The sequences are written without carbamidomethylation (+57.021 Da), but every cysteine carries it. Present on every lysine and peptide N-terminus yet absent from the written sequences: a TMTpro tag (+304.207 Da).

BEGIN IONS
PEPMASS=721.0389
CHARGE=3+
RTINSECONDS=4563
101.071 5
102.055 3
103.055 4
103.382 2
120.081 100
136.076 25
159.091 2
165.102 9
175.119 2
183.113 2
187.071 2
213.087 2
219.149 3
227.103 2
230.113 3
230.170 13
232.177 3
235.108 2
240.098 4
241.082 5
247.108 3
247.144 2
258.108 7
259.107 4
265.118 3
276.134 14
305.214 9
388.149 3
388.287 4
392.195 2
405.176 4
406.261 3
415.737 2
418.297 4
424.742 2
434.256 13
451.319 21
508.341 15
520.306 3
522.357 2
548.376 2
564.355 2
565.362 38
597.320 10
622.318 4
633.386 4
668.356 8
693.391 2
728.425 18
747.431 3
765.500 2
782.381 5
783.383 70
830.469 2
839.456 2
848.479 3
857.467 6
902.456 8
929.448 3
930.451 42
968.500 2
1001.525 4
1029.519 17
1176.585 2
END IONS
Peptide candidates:
1) EYADFVFQEYGGK: almost certain, 99%
Modified residues: only the fixed ones | Theoretical neutral mass: 2160.1025 Da | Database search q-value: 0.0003 | Observed mass: 2160.095 Da | Residues the ladder does not order: none
Assignments:
451.319: y1
508.341: y2
565.362: y3
728.425: y4
857.467: y5
434.256: b1
597.320: b2
668.356: b3
783.383: b4
930.451: b5
1029.519: b6
1176.585: b7
839.456: y5-H2O
968.500: y6-NH3
406.261: a1
902.456: a5
1001.525: a6
187.071: internal AD
219.149: internal FV-CO
230.113: internal QE-CO
235.108: internal YA
240.098: internal QE-H2O
247.144: internal FV
258.108: internal QE
276.134: internal FQ
405.176: internal FQE
101.071: imm Q
102.055: imm E
120.081: imm F
136.076: imm Y
305.214: tag ion

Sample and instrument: In terms of species, the sample is from Arabidopsis thaliana. Enzyme: trypsin. Data were collected with HCD fragmentation on Q Exactive HF.